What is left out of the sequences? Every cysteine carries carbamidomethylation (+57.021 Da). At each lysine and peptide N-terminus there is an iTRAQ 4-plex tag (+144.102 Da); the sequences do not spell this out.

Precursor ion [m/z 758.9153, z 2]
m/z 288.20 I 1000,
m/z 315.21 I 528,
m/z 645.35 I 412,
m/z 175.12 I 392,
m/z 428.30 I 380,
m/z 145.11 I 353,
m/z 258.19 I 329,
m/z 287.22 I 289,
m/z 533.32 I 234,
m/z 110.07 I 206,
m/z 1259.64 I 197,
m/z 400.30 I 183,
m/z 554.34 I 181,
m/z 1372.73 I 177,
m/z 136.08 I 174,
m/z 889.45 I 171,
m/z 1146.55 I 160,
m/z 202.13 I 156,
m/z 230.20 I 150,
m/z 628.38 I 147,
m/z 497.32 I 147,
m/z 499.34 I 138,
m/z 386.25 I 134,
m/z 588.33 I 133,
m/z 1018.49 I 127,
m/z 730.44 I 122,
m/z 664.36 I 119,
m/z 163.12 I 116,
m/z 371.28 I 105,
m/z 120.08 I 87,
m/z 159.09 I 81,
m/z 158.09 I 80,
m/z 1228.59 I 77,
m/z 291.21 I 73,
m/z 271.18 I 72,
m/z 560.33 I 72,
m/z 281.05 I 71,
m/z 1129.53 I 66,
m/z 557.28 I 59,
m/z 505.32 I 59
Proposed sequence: LIQEWNSVDLR
P(correct): 99%
Competing matches: none
Calculated monoisotopic mass: 1515.8167 Da
Error: -0.4 ppm
Share of listed intensity explained: 46%
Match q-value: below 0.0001
From protein: Bifunctional UDP-N-acetylglucosamine 2-epimerase/N-acetylmannosamine kinase (Gne, Q91WG8)
Neutral mass: 1515.816 Da
Order not shown by the fragments: W5-D9
Fragment matches: intact tag 145.11; y1-NH3 158.09; Imm-W 159.09; y1 175.12; a1 230.20; b1 258.19; y2-NH3 271.18; y2 288.20; b2 371.28; b3 499.34; b4 628.38; y7 889.45; y8 1018.49; y9-NH3 1129.53; y9 1146.55; y10 1259.64

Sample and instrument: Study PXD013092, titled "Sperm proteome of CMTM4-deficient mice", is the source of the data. Material from Mus musculus was analysed. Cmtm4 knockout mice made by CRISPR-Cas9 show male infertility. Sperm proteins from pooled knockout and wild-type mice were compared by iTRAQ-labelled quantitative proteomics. Experimental condition: material: sperm; itraq mix: Cmtm4 knockout and wild type. The peptides result from digestion with trypsin. Data were collected on Q Exactive.